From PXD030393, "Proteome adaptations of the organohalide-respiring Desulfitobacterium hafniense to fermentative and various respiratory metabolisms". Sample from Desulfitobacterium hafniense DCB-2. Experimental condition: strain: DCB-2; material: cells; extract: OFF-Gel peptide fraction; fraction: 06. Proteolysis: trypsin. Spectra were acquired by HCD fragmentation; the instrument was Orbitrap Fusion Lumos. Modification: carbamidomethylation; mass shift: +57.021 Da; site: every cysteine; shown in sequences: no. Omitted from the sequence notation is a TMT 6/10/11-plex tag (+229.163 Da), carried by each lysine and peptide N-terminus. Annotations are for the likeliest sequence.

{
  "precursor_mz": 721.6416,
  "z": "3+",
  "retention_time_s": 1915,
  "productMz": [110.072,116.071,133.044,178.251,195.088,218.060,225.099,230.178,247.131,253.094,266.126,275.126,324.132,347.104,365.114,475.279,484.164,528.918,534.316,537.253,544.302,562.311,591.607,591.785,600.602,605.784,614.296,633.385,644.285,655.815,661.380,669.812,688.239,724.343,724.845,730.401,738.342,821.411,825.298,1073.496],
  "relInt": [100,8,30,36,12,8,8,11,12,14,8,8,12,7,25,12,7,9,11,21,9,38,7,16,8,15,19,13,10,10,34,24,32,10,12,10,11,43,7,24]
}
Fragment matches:
- 110.07: imm. H
- 821.41: b6
- 562.31: b4
- 661.38: b5
- 688.24: y6
- 133.04: imm. C(cam)
- 365.11: y3
- 1073.50: b8
- 669.81: b10^2
- 537.25: b8^2
- 605.78: b9^2
- 253.09: internal HD
- 633.39: a5
- 475.28: b3
- 195.09: internal HG
- 247.13: internal HH-28
- 324.13: internal HGE
- 534.32: a4
- 738.34: b11^2
- 544.30: b4-18
- 275.13: internal HH
- 266.13: internal HQ
- 218.06: internal CG
- 225.10: internal HD-28
- 825.30: y7
- 347.10: y3-18
- 484.16: internal HGEC
Peptide: STGSVCHDHQHHGECGE
Estimated probability: 0.99
Not ruled out: none
Chemical formula: C82[13C]4H128N29[15N]O32S2
Intensity explained: 77%
Protein: Dinitrogenase iron-molybdenum cofactor biosynthesis protein (Dhaf_1986, B8FRB1)
Position in protein: 103-119
Measured neutral mass: 2161.903 Da
Stretches of unproven order: S1-G3, H7-D8, H12-E14, C15-E17